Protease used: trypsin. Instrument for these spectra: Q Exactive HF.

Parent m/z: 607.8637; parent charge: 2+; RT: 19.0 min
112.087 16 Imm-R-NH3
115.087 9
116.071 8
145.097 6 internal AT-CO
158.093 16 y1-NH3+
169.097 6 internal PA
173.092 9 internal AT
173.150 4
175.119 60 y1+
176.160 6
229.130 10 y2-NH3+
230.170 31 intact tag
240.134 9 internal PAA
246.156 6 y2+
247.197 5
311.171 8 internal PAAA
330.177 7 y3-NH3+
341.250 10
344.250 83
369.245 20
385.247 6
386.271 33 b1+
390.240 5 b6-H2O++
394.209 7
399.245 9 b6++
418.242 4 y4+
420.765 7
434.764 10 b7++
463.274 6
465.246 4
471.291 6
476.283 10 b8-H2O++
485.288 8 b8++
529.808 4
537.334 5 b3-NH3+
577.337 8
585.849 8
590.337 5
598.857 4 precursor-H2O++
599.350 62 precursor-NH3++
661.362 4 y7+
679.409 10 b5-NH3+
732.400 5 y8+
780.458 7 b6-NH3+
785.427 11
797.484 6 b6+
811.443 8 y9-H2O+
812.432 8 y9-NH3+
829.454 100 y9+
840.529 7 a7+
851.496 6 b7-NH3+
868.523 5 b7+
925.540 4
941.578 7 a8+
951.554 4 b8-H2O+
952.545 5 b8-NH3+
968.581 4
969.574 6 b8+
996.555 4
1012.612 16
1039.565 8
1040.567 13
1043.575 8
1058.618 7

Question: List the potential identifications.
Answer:
- (+229.16)-RPAAATATAR (confident)

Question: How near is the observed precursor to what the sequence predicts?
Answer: From the calculated m/z, 607.8620, an error of +2.8 ppm follows.